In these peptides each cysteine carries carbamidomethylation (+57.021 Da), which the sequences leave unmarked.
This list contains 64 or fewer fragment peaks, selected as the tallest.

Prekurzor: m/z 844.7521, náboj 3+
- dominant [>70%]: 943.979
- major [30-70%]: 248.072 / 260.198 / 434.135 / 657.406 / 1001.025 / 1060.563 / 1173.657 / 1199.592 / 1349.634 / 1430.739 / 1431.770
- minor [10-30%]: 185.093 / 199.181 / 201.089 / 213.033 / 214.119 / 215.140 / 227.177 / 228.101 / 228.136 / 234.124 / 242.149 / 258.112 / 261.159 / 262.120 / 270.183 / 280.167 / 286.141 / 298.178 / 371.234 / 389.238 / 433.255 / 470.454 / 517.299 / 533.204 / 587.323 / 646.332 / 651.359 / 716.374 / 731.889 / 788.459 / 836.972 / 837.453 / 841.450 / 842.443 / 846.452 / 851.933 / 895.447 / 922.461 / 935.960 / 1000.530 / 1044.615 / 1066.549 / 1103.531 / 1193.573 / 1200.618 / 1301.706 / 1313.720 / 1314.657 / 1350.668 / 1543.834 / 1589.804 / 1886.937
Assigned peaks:
- y(15)^2, 943.979
- b(2), 248.072
- b(4), 434.135
- y(16)^2 13C, 1001.025
- y(9), 1199.592
- y(12), 1589.804
- b(5), 533.204
- internal-IPS-H2O, 280.167
- y(16)^2, 1000.530
- internal-ADV, 286.141
- y(15), 1886.937
- y(13)^2, 851.933
- internal-IPS, 298.178
- y(6), 841.450
- y(14)^2, 895.447
- y(8)-H2O, 1066.549
Assignment: SCADVIPSIYNIDKDQFMFLR 90%
Modified residues: only the fixed ones
Monoisotopic mass: 2531.2189 Da
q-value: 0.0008
Neutral mass: 2531.234 Da

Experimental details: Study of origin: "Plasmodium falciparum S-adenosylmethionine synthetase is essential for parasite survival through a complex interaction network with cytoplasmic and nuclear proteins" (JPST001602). The sample: organism: Plasmodium falciparum; strain: NF54; extract: streptavidin pull-down of biotinylated proteins; method: nanoLC-MS/MS Orbitrap Exploris 480 DDA positive mode. The peptides come from proteins digested with trypsin. The fragments were produced by HCD.